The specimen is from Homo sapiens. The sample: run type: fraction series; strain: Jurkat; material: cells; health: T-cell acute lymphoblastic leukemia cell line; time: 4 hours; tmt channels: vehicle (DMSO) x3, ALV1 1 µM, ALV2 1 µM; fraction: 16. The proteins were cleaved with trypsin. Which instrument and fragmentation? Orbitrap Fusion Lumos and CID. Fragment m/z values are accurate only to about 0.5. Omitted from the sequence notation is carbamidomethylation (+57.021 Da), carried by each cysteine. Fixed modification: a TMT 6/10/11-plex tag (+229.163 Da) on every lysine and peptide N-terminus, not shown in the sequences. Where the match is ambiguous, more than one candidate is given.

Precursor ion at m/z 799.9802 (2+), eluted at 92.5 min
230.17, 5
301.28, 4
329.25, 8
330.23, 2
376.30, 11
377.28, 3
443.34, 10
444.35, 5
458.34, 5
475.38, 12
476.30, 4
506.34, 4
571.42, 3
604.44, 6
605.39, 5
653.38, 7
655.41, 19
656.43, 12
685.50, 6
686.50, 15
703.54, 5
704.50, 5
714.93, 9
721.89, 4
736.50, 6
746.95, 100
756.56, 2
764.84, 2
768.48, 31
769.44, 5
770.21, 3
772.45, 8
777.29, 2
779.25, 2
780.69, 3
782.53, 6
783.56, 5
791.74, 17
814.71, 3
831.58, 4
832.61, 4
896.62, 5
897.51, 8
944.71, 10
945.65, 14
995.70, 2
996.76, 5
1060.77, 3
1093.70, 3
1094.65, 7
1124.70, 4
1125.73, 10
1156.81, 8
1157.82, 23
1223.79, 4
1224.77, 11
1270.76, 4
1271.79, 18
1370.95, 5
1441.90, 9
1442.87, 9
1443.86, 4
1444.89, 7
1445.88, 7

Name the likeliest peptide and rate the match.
{"VNPDLQVEVK": 0.99}

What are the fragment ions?
301.28 = a1; 329.25 = b1; 376.30 = y1; 377.28 = y1 13C; 443.34 = b2; 458.34 = y2-17; 475.38 = y2; 476.30 = y2 13C; 604.44 = y3; 655.41 = b4; 685.50 = y4-18; 686.50 = y4-17; 703.54 = y4; 768.48 = b5; 769.44 = b5 13C; 831.58 = y5; 896.62 = b6; 944.71 = y6; 995.70 = b7; 1124.70 = b8; 1156.81 = y8; 1223.79 = b9; 1270.76 = y9